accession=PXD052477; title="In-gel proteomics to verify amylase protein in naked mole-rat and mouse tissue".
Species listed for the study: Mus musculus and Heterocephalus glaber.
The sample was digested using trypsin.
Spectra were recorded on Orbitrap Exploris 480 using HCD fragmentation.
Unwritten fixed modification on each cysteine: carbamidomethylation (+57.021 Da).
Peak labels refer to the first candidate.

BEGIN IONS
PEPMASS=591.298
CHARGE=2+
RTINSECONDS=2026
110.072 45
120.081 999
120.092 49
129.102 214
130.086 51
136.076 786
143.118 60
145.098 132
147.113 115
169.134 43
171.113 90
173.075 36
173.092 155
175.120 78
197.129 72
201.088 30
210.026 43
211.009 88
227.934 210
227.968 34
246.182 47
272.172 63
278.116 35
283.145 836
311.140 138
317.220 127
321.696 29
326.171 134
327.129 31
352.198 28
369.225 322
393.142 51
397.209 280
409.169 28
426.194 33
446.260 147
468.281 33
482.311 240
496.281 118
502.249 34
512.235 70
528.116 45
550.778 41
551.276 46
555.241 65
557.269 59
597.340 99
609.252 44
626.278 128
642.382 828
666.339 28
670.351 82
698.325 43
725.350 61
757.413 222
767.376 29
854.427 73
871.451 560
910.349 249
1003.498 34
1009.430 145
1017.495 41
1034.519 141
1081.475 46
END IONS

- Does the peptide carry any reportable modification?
  Negative.

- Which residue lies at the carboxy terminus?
  It is lysine (K).

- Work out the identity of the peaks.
  147.11 [y1], 246.18 [y2], 317.22 [y3], 446.26 [y4], 642.38 [y6], 321.70 [y6++], 757.41 [y7], 871.45 [y8], 1034.52 [y9], 311.14 [b2], 129.10 [y1-H2O], 130.09 [y1-NH3], 854.43 [y8-NH3], 1017.50 [y9-NH3], 283.15 [a2], 143.12 [int. AV-CO], 169.13 [int. PV-CO], 171.11 [int. AV], 173.09 [int. EA-CO], 197.13 [int. PV], 201.09 [int. EA], 278.12 [int. YN], 326.17 [int. PVE], 327.13 [int. NDP], 393.14 [int. YND], 397.21 [int. PVEA], 496.28 [int. PVEAV], 120.08 [imm(F)], 136.08 [imm(Y)]

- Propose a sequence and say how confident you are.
  FYNDPVEAVK (99%)